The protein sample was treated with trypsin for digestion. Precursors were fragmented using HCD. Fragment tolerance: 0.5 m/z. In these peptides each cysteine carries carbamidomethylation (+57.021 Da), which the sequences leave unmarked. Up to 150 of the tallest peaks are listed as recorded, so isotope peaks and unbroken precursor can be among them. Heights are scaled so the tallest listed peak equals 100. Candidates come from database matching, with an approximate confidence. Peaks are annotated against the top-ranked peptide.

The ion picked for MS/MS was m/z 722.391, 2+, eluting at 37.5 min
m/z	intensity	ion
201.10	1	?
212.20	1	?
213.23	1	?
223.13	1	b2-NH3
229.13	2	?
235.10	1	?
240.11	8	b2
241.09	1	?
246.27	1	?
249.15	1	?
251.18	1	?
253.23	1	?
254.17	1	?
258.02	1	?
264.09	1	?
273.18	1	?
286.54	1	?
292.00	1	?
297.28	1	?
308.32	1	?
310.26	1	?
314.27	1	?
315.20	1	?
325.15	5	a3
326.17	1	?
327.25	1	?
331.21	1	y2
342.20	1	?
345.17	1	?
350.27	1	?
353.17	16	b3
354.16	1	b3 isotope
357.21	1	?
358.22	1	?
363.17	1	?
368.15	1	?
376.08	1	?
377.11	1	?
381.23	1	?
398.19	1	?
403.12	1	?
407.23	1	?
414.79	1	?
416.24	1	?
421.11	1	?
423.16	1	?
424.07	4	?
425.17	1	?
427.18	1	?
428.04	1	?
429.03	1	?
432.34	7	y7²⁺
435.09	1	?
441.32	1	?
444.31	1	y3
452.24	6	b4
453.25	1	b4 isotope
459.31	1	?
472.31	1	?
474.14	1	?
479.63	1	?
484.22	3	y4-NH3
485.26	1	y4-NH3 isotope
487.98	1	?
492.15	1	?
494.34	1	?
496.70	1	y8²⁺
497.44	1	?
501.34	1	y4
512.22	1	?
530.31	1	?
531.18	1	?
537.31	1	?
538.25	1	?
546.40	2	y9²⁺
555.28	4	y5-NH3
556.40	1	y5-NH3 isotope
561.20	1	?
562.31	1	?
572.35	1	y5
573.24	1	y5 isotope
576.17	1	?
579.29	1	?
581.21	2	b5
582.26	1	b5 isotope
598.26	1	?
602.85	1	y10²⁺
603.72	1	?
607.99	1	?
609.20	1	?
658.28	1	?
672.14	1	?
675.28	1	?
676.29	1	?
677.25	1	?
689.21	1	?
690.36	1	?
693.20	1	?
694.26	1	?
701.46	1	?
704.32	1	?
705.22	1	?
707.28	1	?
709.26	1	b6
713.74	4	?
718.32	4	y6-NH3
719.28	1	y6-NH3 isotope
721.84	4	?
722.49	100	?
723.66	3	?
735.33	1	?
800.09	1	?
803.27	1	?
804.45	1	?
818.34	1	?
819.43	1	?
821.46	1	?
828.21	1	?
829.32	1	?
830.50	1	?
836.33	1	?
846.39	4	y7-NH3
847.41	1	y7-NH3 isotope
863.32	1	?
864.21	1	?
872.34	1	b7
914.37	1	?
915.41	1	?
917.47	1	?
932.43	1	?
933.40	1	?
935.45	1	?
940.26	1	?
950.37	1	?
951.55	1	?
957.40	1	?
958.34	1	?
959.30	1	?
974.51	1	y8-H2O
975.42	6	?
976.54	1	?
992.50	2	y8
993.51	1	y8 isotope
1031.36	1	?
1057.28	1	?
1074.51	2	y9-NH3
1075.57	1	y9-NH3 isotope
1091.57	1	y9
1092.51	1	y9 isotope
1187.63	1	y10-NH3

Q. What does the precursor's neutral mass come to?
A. The value is 1442.767 Da, the product of (m/z − 1.00728) and 2.

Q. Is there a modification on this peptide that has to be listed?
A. Yes, namely cyclisation to pyroglutamate on the N-terminus.

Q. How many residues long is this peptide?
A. 12 residues.

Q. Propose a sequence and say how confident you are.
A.
* [Gln->pyro-Glu]-QQLVEQYAGIRR (very strong, 99%)

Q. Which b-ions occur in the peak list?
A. b2, b3, b4, b5, b6 and b7.

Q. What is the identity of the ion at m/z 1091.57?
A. The ion y9 gives the peak at m/z 1091.57; it corresponds to the last 9 residues (VEQYAGIRR), charge 1+.

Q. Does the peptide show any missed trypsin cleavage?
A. 1; cleavage was missed after R11.